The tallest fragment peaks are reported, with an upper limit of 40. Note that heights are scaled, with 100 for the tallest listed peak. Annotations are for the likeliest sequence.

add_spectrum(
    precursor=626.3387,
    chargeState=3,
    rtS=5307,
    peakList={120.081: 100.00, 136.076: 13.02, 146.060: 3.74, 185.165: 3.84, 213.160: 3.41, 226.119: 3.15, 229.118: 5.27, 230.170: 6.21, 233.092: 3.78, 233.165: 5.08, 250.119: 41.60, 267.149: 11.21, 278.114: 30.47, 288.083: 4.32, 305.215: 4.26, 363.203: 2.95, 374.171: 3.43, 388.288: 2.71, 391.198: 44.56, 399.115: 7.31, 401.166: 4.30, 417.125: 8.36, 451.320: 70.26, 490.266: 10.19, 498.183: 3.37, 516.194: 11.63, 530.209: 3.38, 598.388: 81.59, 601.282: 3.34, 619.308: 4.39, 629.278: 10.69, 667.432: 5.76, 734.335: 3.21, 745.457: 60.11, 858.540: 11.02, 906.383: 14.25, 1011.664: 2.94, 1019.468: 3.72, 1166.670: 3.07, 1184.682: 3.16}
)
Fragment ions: 451.320 [y(1) +K(+304.21)] | 598.388 [y(2) +F] | 745.457 [y(3) +F] | 858.540 [y(4) +I] | 278.114 [b(2) +NY] | 391.198 [b(3) +I] | 490.266 [b(4) +V] | 619.308 [b(5) +E] | 734.335 [b(6) +D] | 906.383 [b(8) +GD] | 1019.468 [b(9) +I] | 374.171 [b(3)-NH3] | 250.119 [a(2)] | 363.203 [a(3)] | 185.165 [internal IV-CO] | 213.160 [internal IV] | 229.118 [internal VE] | 288.083 [internal DGD] | 401.166 [internal VEDG] | 417.125 [internal EDGD] | 120.081 [imm F] | 136.076 [imm Y] | 305.215 [whole tag]
Proposed peptides:
- NYIVEDGDIIFFK(+304.21) (high, 99%)
Modified residues: a TMTpro tag on K13 | Chemical formula: C83[13C]7H134N16[15N]2O25 | Error: -0.0 ppm | Bond coverage: 10 of 12 | Source protein: Obg-like ATPase 1 (Ola1, A0JPJ7) | Taxon: Rattus norvegicus | Order not fixed by the main ion series: N1-Y2, G7-D8

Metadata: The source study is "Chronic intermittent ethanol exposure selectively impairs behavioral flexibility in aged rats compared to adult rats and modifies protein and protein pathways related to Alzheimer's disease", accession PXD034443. Source species: Rattus norvegicus. Recorded for this sample: material: hippocampus; time: young adult (8 weeks old at start); tmt mix: ethanol gavage and water gavage rats; fraction: 19. Cleaved with trypsin. The instrument used was Q Exactive HF.